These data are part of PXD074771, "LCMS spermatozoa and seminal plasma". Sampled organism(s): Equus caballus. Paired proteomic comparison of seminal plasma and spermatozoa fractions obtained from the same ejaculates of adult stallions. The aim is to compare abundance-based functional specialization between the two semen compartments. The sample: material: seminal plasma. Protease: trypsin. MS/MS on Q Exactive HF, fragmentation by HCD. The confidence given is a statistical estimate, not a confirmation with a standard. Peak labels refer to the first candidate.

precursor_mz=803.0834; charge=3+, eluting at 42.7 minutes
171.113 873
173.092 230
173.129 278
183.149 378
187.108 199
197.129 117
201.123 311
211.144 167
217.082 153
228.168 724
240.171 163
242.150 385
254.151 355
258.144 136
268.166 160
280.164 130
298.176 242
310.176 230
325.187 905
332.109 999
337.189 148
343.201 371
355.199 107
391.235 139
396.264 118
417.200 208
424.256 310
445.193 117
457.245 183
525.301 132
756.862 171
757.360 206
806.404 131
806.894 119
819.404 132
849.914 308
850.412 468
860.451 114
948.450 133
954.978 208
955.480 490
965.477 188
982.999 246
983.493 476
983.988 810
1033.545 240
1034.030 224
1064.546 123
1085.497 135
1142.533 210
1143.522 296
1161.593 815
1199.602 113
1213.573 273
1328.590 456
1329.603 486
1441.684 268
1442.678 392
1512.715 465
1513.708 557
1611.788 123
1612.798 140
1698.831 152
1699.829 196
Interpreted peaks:
b2 171.113
b3 242.150
int VGP 254.151
int TVG 258.144
int GPI 268.166
int PIS-H2O 280.164
int PIS 298.176
y2 310.176
b4-H2O 325.187
b4 343.201
int TVGP 355.199
b5-H2O 424.256
y3 457.245
y13 2+ 756.862
y13 2+ iso1 757.360
y14 2+ 806.404
y6 819.404
y15 2+ 849.914
y15 2+ iso1 850.412
y7 948.450
y17 2+ 954.978
y18 2+ 983.493
y18 2+ iso1 983.988
y8 1085.497
y9 1142.533
y10 1213.573
y11 1328.590
y11 iso1 1329.603
y12 1441.684
y12 iso1 1442.678
y13 1512.715
y13 iso1 1513.708
y14 1611.788
y14 iso1 1612.798
y15 1698.831
y15 iso1 1699.829
Call: AVATVGPISVAIDAGHESFQFYK
Confidence: almost certain, 99%
Molecular formula: C111H167N27O33; Theoretical neutral mass: 2406.2220 Da; Mass error: +2.7 ppm; Protein match: Cathepsin V (CTSV, A0A3Q2H4E7); Position in protein: 299-321; Protein's organism: Equus caballus; Residues whose order the peaks leave open: A1-V2, P7-I8, S18-Q20, Y22-K23